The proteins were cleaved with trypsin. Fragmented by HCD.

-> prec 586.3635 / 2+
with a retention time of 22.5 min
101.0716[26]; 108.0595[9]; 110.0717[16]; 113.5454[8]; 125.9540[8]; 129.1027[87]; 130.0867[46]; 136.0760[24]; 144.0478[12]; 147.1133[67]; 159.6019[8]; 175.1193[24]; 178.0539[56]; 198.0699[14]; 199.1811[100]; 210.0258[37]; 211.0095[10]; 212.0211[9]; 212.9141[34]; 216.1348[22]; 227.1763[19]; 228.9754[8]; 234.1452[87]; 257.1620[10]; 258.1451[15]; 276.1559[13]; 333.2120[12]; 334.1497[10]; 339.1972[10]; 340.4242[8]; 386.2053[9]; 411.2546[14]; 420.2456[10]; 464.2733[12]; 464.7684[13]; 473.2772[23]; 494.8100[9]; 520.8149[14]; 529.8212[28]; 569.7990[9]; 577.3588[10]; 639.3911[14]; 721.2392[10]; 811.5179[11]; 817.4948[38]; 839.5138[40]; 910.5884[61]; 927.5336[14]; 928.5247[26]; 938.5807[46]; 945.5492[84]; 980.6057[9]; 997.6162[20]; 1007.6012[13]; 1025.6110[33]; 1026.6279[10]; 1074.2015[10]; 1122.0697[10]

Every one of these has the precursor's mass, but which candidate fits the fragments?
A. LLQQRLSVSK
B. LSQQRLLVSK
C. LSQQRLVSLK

Selected: A, LLQQRLSVSK. Match counts for b and y ions: 13 for A, 7 for B and 3 for C.

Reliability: almost certain, 99%
Peak labels: y1 147.1133, y2 234.1452, y3 333.2120, y4 420.2456, y7 817.4948, y8 945.5492, y8(2+) 473.2772, y9(2+) 529.8212, b2 227.1763, b5 639.3911, b7 839.5138, b8 938.5807, b9 1025.6110, y1-18 129.1027, y1-17 130.0867, y2-18 216.1348, y8-18 927.5336, y8-17 928.5247, y8-18(2+) 464.2733, y8-17(2+) 464.7684, y9-18(2+) 520.8149, b7-18(2+) 411.2546, b9-18 1007.6012, a2 199.1811, a7 811.5179, a8 910.5884, a9 997.6162, precursor-18(2+) 577.3588, immonium Q 101.0716